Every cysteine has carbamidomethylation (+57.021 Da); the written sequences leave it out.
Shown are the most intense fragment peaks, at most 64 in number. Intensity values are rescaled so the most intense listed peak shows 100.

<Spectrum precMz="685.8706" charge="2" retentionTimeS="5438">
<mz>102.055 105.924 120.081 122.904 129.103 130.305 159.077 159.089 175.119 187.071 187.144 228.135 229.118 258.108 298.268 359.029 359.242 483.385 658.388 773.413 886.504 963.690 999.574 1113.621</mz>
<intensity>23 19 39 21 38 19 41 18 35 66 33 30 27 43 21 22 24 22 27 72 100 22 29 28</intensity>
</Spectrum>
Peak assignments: 175.119 y1 +R, 359.242 y3 +AI, 658.388 y6 +DAL, 773.413 y7 +N[+0.9840], 886.504 y8 +L, 999.574 y9 +L, 1113.621 y10 +N, 187.071 b2 +DA, 258.108 b3 +A, 159.077 a2, 228.135 NL internal, 229.118 LN[+0.9840] internal
Ranking:
- DAANLLN[+0.9840]DALAIR (confidence 99%)
Modified residues: deamidation on N7 | Formula: C58H99N17O21 | Calculated mass: 1369.7201 Da | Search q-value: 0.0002 | Protein match: Kinesin light chain 1 (KLC1, Q07866) | Taxon: Homo sapiens | Stretches of unproven order: D1-A2, D8-L10, A11-I12

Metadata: This sample is of Homo sapiens origin. Experimental condition: strain: VCaP; material: prostate cancer cell line. Digested with trypsin. MS instrument: Q Exactive Plus | fragmentation: HCD.